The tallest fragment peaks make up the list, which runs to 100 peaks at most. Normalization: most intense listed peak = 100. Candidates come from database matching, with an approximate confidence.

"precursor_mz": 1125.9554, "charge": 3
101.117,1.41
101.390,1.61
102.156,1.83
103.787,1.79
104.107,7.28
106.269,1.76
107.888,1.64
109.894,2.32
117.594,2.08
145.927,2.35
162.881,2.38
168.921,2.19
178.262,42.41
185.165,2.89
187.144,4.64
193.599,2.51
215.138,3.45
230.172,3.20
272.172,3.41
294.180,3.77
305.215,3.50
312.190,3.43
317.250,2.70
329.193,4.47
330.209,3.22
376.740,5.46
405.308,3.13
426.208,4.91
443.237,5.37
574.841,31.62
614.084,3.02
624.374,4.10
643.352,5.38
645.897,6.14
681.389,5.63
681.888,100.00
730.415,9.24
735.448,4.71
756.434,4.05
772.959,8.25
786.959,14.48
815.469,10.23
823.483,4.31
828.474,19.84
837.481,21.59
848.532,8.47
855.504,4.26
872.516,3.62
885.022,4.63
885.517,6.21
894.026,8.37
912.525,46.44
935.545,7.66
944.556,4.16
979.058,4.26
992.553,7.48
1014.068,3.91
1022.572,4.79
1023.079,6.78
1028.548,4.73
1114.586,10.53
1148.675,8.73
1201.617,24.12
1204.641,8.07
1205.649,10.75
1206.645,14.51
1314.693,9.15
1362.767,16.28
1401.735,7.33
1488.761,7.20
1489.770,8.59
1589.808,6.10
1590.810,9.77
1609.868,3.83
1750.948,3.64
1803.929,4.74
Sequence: [TMTpro]-KYRIPADVDPLTITSSLSSDGVLTVNGPR - secure
PTMs: a TMTpro tag on the N-terminus
Chemical formula: C142[13C]7H248N38[15N]2O48
Order not shown by the fragments: K1-R3, I4-D7, S19-D20, T24-V25, P28-R29
Matched peaks:
ion	m/z
b9++	681.888
y9+	912.525
b7++	574.841
y12+	1201.617
b12++	837.481
b12-H2O++	828.474
b9+	1362.767
b11++	786.959
y11+	1114.586
y16+ isotope	1590.810
b10++	730.415
y13+	1314.693
b7+	1148.675
y15+ isotope	1489.770
b4-NH3+	848.532
b13++	894.026
b14-H2O++	935.545
y14+	1401.735
y15+	1488.761
b16-H2O++ isotope	1023.079
b13-NH3++	885.517
y16+	1589.808
b3++	376.740
y6+	643.352
y4+	443.237
y4-NH3+	426.208
b16-H2O++	1022.572
y18+	1803.929
b3-NH3+	735.448
LT-CO internal	187.144
b13-H2O++	885.022
y3+	329.193
y8+	855.504
b15-H2O++	979.058
b8++	624.374
y7+	756.434
PLT-H2O internal	294.180
cleaved tag	305.215
LT internal	215.138
PLT internal	312.190
y2+	272.172

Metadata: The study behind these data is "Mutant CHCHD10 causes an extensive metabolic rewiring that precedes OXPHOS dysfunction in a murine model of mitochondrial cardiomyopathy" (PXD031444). The sample was obtained from Mus musculus. Sample details: material: heart. Digestion enzyme: trypsin. The mass spectrometer used was Orbitrap Fusion Lumos, with HCD as the fragmentation method.